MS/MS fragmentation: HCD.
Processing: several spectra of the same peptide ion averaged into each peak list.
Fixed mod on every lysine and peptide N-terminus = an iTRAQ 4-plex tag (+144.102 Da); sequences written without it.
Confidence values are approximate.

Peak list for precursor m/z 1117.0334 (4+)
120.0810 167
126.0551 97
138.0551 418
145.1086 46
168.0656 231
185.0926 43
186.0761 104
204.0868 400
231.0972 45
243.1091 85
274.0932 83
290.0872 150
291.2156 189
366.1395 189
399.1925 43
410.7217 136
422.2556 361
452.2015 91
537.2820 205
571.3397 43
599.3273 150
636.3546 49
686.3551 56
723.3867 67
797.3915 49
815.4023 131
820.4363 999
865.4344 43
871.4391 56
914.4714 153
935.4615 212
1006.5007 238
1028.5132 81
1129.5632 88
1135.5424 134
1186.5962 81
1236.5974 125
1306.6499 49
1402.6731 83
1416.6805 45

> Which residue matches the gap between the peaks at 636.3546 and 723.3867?
gap=87.0321; residue=serine (S); residue mass=87.0320

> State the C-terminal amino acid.
Lysine, symbol K.

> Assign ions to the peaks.
120.08,imm. F
145.11,tag ion
185.09,PS internal
231.10,TE internal
243.11,NQ internal
291.22,y(1)
399.19,DPSV internal
410.72,y(6)²⁺
422.26,y(2)
537.28,y(3)
571.34,a(5)
599.33,b(5)
636.35,y(4)
686.36,b(6)
723.39,y(5)
797.39,b(7)-H2O
815.40,b(7)
820.44,y(6)
914.47,b(8)
935.46,y(7)
1006.50,y(8)
1028.51,b(9)
1129.56,b(10)
1135.54,y(9)
1236.60,y(10)
1402.67,b(13)-H3PO4

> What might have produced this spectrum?
NSGPVSEVNTGFS[Phospho]PEVKEELNGSFLNQTEADPSVDMK, probable, 85%; alternatively NSGPVSEVNTGFSPEVKEELNGS[Phospho]FLNQTEADPSVDMK, unlikely, 10%
Positional isomers that this scan does not fully resolve.

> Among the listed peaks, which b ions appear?
b5, b6, b7, b8, b9 and b10.